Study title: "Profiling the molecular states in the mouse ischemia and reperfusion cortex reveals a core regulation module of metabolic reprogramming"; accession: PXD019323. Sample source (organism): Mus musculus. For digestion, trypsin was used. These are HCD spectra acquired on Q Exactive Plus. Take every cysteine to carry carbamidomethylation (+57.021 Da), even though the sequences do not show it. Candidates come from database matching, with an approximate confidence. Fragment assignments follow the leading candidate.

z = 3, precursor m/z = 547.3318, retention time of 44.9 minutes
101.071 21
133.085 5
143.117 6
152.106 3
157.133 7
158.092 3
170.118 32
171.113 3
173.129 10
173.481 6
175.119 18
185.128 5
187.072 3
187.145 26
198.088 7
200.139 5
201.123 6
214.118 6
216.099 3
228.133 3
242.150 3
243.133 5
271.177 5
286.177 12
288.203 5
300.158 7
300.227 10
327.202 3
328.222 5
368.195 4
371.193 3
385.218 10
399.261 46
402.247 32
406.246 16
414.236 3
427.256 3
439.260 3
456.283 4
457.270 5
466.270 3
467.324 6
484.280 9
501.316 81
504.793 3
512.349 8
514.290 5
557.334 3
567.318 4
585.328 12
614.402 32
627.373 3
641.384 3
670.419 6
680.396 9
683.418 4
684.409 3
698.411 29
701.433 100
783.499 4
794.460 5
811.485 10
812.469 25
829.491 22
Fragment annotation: 101.071 (imm. Q), 143.117 (internal GL-CO), 157.133 (a2), 158.092 (y1-NH3), 171.113 (internal GL), 173.129 (internal SL-CO), 175.119 (y1), 185.128 (b2), 187.072 (internal EG), 198.088 (internal QS-H2O), 200.139 (internal NL-CO), 201.123 (internal SL), 214.118 (internal VN), 216.099 (internal QS), 228.133 (internal NL), 242.150 (internal LQ), 243.133 (internal IE), 271.177 (y2-NH3), 286.177 (internal AK[hydroxyisobutyryl]), 288.203 (y2), 300.158 (internal IEG), 300.227 (internal K[hydroxyisobutyryl]I-CO), 327.202 (internal LVN), 328.222 (internal K[hydroxyisobutyryl]I), 385.218 (y3-NH3), 399.261 (b3), 402.247 (y3), 406.246 (b7++), 414.236 (internal SLVN), 457.270 (internal K[hydroxyisobutyryl]IE), 501.316 (y4), 504.793 (b9-H2O++), 512.349 (b4), 514.290 (internal K[hydroxyisobutyryl]IEG), 614.402 (y5), 641.384 (b5), 670.419 (a6), 680.396 (b6-H2O), 683.418 (y6-H2O), 684.409 (y6-NH3), 698.411 (b6), 701.433 (y6), 783.499 (a7), 794.460 (b7-NH3), 811.485 (b7), 812.469 (y7-NH3), 829.491 (y7)
Proposed peptide: LAK[hydroxyisobutyryl]IEGLQSLVNLR 90%
Mods: hydroxyisobutyrylation on K3
Matched intensity: 83%
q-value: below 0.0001
Protein's organism: Mus musculus